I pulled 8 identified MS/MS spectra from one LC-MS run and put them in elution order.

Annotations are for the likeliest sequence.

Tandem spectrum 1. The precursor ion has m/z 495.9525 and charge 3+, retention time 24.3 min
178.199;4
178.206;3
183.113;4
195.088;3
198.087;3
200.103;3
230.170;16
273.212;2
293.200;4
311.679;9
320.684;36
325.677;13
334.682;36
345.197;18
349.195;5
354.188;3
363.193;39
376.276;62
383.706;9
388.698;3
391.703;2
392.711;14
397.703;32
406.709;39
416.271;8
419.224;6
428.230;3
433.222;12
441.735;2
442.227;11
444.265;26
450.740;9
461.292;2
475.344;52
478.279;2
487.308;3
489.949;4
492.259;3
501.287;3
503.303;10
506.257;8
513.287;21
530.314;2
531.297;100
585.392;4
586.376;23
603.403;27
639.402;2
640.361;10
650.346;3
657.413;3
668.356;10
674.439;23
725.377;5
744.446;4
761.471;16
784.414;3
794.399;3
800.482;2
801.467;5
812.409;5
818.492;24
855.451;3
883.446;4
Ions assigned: 195.09 = internal HG | 200.10 = internal AQ | 230.17 = whole tag | 325.68 = b4-H2O^2 | 334.68 = b4^2 | 345.20 = b1 | 354.19 = b5-H2O^2 | 363.19 = b5^2 | 376.28 = y1 | 397.70 = b6-H2O^2 | 406.71 = b6^2 | 416.27 = a2 | 433.22 = b7-H2O^2 | 442.23 = b7^2 | 444.27 = b2 | 475.34 = y2 | 478.28 = y7^2 | 489.95 = p-H2O^3 | 503.30 = a3 | 506.26 = b8^2 | 513.29 = b3-H2O | 531.30 = b3 | 585.39 = y3-H2O | 586.38 = y3-NH3 | 603.40 = y3 | 640.36 = a4 | 650.35 = b4-H2O | 657.41 = y4-NH3 | 668.36 = b4 | 674.44 = y4 | 725.38 = b5 | 744.45 = y5-NH3 | 761.47 = y5 | 784.41 = a6 | 794.40 = b6-H2O | 800.48 = y6-H2O | 801.47 = y6-NH3 | 812.41 = b6 | 818.49 = y6 | 855.45 = a7 | 883.45 = b7
Rank 1: [TMT6plex]-DVSHGSAQVK[TMT6plex] (confidence 0.99)
Share of listed intensity explained: 84%

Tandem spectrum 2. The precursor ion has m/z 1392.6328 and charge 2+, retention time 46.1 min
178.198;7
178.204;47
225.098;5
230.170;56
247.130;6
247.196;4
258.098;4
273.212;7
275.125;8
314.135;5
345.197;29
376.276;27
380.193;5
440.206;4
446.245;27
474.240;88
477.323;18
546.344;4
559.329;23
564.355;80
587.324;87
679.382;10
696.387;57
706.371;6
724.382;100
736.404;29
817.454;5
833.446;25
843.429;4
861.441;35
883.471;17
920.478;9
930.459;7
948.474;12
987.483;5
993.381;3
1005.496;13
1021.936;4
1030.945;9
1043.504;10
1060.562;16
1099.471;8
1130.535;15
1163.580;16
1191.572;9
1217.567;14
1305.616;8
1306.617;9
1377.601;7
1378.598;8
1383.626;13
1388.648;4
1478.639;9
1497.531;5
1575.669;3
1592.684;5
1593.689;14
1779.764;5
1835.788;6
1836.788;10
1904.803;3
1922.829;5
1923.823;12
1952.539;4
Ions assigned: 225.10 = internal HS | 230.17 = whole tag | 247.13 = internal HH-CO | 275.13 = internal HH | 345.20 = b1 | 376.28 = y1 | 380.19 = internal ELH | 446.25 = a2 | 474.24 = b2 | 477.32 = y2 | 546.34 = y3-H2O | 559.33 = a3 | 564.36 = y3 | 587.32 = b3 | 679.38 = y4 | 696.39 = a4 | 706.37 = b4-H2O | 724.38 = b4 | 736.40 = y5 | 833.45 = a5 | 843.43 = b5-H2O | 861.44 = b5 | 883.47 = y6 | 920.48 = a6 | 930.46 = b6-H2O | 948.47 = b6 | 987.48 = b7-H2O | 1005.50 = b7 | 1021.94 = y16-NH3^2 | 1043.50 = y7 | 1130.54 = y8 | 1163.58 = a8 | 1191.57 = b8 | 1217.57 = y9 | 1305.62 = b9 | 1306.62 = b9 iso1 | 1377.60 = y10 | 1378.60 = y10 iso1 | 1383.63 = p-NH3^2 | 1388.65 = b10-H2O | 1478.64 = y11 | 1575.67 = y12-NH3 | 1592.68 = y12 | 1593.69 = y12 iso1 | 1835.79 = y14 | 1836.79 = y14 iso1 | 1904.80 = y15-H2O | 1922.83 = y15 | 1923.82 = y15 iso1
Rank 1: [TMT6plex]-DELHHSGWNTC[Carbamidomethyl]SSC[Carbamidomethyl]FGDSTK[TMT6plex] via the M+1 peak (confidence 0.99)
Share of listed intensity explained: 88%

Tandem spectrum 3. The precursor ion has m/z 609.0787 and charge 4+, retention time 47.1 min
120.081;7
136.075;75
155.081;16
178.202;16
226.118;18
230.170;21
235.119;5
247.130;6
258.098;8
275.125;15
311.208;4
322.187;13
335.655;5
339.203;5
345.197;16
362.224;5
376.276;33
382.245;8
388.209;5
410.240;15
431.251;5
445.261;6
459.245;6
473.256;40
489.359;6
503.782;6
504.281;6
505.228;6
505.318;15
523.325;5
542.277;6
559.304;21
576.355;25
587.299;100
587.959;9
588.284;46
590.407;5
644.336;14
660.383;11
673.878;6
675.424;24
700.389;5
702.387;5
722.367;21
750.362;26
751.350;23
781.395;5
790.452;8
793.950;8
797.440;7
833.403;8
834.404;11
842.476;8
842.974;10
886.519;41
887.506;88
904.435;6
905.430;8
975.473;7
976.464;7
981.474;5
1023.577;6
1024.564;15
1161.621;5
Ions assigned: 136.08 = imm(Y) | 155.08 = internal PG | 226.12 = internal PGA | 230.17 = whole tag | 235.12 = internal HP | 247.13 = internal HH-CO | 275.13 = internal HH | 322.19 = internal AIH | 339.20 = internal PGAI | 345.20 = b1 | 376.28 = y1 | 388.21 = internal IHH | 410.24 = internal PGAIA | 445.26 = a2 | 459.25 = internal AIHH | 473.26 = b2 | 503.78 = y7-H2O^2 | 504.28 = y7-H2O^2 iso1 | 505.32 = y2 | 523.33 = internal PGAIAI | 559.30 = a3 | 576.36 = y3 | 587.30 = b3 | 675.42 = y4 | 722.37 = a4 | 750.36 = b4 | 790.45 = y5 | 793.95 = y13^2 | 842.48 = y14^2 | 842.97 = y14^2 iso1 | 887.51 = y6 | 904.44 = b6 | 975.47 = b7 | 1024.56 = y7 | 1161.62 = y8
Rank 1: [TMT6plex]-DQNYPGAIAIHHPN[Deamidated]VAEK[TMT6plex] (confidence 0.99)
Share of listed intensity explained: 70%; Source protein: Protease 1 (P15636)

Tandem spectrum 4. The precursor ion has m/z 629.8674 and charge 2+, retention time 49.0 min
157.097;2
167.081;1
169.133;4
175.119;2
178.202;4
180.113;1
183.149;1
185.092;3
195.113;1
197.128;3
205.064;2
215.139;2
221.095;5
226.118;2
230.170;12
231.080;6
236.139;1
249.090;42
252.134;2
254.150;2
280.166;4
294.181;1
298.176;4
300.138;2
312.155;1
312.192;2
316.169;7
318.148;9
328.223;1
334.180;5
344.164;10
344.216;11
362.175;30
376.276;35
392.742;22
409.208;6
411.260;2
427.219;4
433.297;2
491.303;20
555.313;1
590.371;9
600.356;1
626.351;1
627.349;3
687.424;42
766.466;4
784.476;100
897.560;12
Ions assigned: 169.13 = internal PV-CO | 185.09 = b2-CH4SO | 195.11 = internal PP | 197.13 = internal PV | 215.14 = internal TI | 221.10 = a2 | 230.17 = whole tag | 231.08 = b2-H2O | 249.09 = b2 | 294.18 = internal PPV | 298.18 = b3-CH4SO | 312.16 = internal PVD | 328.22 = internal TIL | 334.18 = a3 | 344.16 = b3-H2O | 344.22 = y4^2 | 362.18 = b3 | 376.28 = y1 | 392.74 = y5^2 | 409.21 = internal PPVD | 411.26 = b4-CH4SO | 491.30 = y2 | 590.37 = y3 | 687.42 = y4 | 766.47 = y5-H2O | 784.48 = y5 | 897.56 = y6
Rank 1: M[Oxidation]TILPPVDK[TMT6plex] (confidence 0.99)
Share of listed intensity explained: 87%; Source protein: Alanine aminotransferase 2 (Gpt2, Q8BGT5)

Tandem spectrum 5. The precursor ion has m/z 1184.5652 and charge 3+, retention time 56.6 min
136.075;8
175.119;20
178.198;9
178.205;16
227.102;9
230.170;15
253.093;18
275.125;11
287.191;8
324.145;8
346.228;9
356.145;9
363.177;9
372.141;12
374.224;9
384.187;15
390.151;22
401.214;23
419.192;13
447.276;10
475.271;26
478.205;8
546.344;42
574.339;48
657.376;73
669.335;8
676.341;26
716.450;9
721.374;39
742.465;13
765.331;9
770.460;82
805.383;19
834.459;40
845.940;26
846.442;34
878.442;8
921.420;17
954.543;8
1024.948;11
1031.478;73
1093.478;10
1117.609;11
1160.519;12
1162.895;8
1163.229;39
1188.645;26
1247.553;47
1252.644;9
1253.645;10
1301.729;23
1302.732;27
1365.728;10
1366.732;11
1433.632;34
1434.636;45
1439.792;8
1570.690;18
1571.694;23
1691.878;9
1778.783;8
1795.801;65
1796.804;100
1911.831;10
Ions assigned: 136.08 = imm(Y) | 175.12 = y1 | 227.10 = internal EP | 230.17 = whole tag | 253.09 = internal HD | 275.13 = internal HH | 287.19 = b1 | 324.15 = internal HW | 346.23 = a2 | 356.15 = internal EPE | 363.18 = internal PQH | 374.22 = b2 | 384.19 = y3-NH3 | 390.15 = internal HHD | 401.21 = y3 | 419.19 = internal PSYA | 447.28 = a3 | 475.27 = b3 | 478.21 = internal HDPQ | 546.34 = a4 | 574.34 = b4 | 657.38 = b5-CH4SO | 669.34 = internal PSYALH | 676.34 = y5 | 721.37 = b5 | 765.33 = internal PQHWSE | 770.46 = b6-CH4SO | 805.38 = y6 | 834.46 = b6 | 954.54 = b8-CH4SO | 1031.48 = y8 | 1117.61 = b9-CH4SO | 1160.52 = y9 | 1188.65 = b10-CH4SO | 1247.55 = y10 | 1252.64 = b10 | 1253.65 = b10 iso1 | 1301.73 = b11-CH4SO | 1302.73 = b11-CH4SO iso1 | 1365.73 = b11 | 1366.73 = b11 iso1 | 1433.63 = y11 | 1434.64 = y11 iso1 | 1570.69 = y12 | 1571.69 = y12 iso1 | 1778.78 = y14-NH3 | 1795.80 = y14 | 1796.80 = y14 iso1
Rank 1: [TMT6plex]-GSTVM[Oxidation]IPSYALHHDPQHWSEPEEFQPER via the M+2 peak (confidence 0.98)
Share of listed intensity explained: 83%; Source protein: Cytochrome P450 3A11 (Cyp3a11, Q64459)

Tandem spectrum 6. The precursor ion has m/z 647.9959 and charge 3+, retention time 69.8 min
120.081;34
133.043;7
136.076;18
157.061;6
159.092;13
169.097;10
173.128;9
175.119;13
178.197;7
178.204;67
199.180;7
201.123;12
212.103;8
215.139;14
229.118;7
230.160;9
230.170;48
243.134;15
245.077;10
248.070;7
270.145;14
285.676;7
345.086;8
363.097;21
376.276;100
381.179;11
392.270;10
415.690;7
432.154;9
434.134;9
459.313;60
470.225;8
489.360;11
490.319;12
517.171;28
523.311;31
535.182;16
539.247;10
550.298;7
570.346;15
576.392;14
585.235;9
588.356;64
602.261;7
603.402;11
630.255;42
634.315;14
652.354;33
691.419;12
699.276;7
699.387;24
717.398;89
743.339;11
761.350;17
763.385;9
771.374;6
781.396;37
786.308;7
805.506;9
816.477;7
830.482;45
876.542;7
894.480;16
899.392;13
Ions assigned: 133.04 = a1 | 230.17 = whole tag | 248.07 = b2 | 345.09 = b3-H2O | 363.10 = b3 | 376.28 = y1 | 434.13 = b4 | 459.31 = y2-CH4SO | 517.17 = b5-H2O | 523.31 = y2 | 535.18 = b5 | 588.36 = y3-CH4SO | 630.26 = b6-H2O | 652.35 = y3 | 717.40 = y4-CH4SO | 743.34 = b7-H2O | 761.35 = b7 | 763.39 = y4-H2O | 781.40 = y4 | 830.48 = y5-CH4SO | 894.48 = y5
Rank 1: C[Carbamidomethyl]SDATLLSSLLEEM[Oxidation]K[TMT6plex] (confidence 0.99)
Share of listed intensity explained: 57%; Source protein: AP-3 complex subunit delta-1 (Ap3d1, O54774)

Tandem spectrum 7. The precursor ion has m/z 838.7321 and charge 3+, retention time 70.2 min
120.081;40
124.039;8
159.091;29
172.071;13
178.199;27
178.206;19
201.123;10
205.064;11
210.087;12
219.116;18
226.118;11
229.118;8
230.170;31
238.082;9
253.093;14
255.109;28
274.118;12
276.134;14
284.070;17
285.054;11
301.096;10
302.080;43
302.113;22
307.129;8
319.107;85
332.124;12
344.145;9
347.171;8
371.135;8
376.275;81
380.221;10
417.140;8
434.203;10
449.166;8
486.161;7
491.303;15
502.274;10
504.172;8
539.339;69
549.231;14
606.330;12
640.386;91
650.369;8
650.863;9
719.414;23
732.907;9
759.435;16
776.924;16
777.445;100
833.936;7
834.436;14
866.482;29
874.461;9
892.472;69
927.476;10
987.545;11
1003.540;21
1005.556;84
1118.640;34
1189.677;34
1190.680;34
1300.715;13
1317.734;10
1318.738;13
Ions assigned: 120.08 = imm(F) | 159.09 = imm(W) | 172.07 = b2 | 201.12 = internal VE-CO | 205.06 = internal GM[Oxidation] | 229.12 = internal VE | 230.17 = whole tag | 253.09 = internal DH | 255.11 = b3-CH4SO | 274.12 = internal DW-CO | 276.13 = internal FQ | 301.10 = b3-H2O | 302.08 = b3-NH3 | 302.11 = internal DW | 319.11 = b3 | 344.15 = internal VED | 347.17 = internal FQA | 376.28 = y1 | 380.22 = y4-H2O^2 | 417.14 = internal DWD | 434.20 = internal SFQA | 504.17 = internal DWDS | 539.34 = y2 | 640.39 = y3 | 650.37 = y9-H2O^2 | 650.86 = y9-NH3^2 | 732.91 = y10^2 | 759.44 = y4-H2O | 777.45 = y4 | 833.94 = y12^2 | 834.44 = y12^2 iso1 | 874.46 = y5-H2O | 892.47 = y5 | 987.55 = y6-H2O | 1005.56 = y6 | 1118.64 = y7 | 1189.68 = y8 | 1190.68 = y8 iso1 | 1300.72 = y9-NH3 | 1317.73 = y9 | 1318.74 = y9 iso1
Rank 1: NGM[Oxidation]VEDWDSFQAILDHTYK[TMT6plex] (confidence 0.99)
Share of listed intensity explained: 78%; Source protein: Actin-like protein 6A (Actl6a, Q9Z2N8)

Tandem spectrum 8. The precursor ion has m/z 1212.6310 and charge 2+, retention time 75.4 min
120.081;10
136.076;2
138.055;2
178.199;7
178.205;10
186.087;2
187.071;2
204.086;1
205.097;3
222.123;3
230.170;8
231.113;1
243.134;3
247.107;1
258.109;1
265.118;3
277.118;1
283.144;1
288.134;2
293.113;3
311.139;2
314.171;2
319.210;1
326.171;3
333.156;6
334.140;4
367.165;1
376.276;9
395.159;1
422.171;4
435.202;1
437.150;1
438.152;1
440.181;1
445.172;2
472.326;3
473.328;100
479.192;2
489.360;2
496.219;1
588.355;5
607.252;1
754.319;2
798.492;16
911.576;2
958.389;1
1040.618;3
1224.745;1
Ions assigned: 120.08 = imm(F) | 136.08 = imm(Y) | 186.09 = internal GQ | 187.07 = internal GE | 205.10 = internal FG | 230.17 = whole tag | 243.13 = internal EI | 265.12 = a2 | 283.14 = internal YF-CO | 293.11 = b2 | 311.14 = internal YF | 314.17 = internal IEA | 326.17 = internal PID | 333.16 = internal FGQ | 334.14 = internal FGE | 376.28 = y1 | 422.17 = b3-H2O | 440.18 = b3 | 473.33 = y2 | 479.19 = b4-H2O | 496.22 = internal YFGQ | 588.36 = y3 | 607.25 = b5-H2O | 754.32 = b6-H2O | 798.49 = y5 | 911.58 = y6 | 958.39 = b8 | 1040.62 = y7 | 1224.75 = y9
Rank 1: EYFGQFGEIEAIELPIDPK[TMT6plex] (confidence 0.99)
Share of listed intensity explained: 83%; Source protein: Heterogeneous nuclear ribonucleoprotein A/B (Hnrnpab, Q99020)

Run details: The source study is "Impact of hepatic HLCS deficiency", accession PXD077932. This one is from Mus musculus. Sample conditions: run type: fraction series; material: liver; genotype: Hlcs floxed; time: 24 h fasted; tmt mix: eGFP-injected control and iCre-injected Hlcs liver knockout; fraction: 15. The proteins underwent trypsin digestion. MS instrument: Orbitrap Fusion Lumos | fragmentation: HCD.